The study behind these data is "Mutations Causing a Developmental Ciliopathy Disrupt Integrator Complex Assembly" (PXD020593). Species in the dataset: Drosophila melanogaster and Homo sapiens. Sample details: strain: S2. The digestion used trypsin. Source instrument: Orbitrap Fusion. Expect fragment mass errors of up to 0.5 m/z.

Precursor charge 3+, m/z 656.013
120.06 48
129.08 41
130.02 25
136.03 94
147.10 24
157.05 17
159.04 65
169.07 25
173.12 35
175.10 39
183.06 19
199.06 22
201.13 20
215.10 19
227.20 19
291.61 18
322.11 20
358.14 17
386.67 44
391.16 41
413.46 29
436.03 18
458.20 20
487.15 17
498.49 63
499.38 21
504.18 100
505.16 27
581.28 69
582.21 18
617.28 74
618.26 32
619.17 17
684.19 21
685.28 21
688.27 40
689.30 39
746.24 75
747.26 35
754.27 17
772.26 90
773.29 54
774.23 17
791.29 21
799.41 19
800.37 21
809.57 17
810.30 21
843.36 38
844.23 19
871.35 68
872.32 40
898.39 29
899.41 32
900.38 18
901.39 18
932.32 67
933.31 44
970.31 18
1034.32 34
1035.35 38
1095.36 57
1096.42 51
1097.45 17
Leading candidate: RLSFPNGVYWELLSER
Reliability: 99%
PTMs: none | Calculated monoisotopic mass: 1965.0108 Da | Cleavages seen: 8 of 15 | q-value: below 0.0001 | Taxon: Drosophila melanogaster | Measured neutral mass: 1965.017 Da | Order not shown by the fragments: R1-N6, S14-E15
Annotated peaks:
504.18: y4 or b4
136.03: imm. Y
772.26: b7
746.24: y6
617.28: y5
871.35: b8
932.32: y7
159.04: imm. W
1095.36: y8
773.29: b7 iso1
120.06: imm. F
386.67: b7^2+
933.31: y7 iso1
129.08: a1
391.16: y3
872.32: b8 iso1
175.10: y1
747.26: y6 iso1
618.26: y5 iso1
436.03: b8^2+
157.05: y1-18
358.14: b6^2+
487.15: b4-17 or y4-17
754.27: b7-18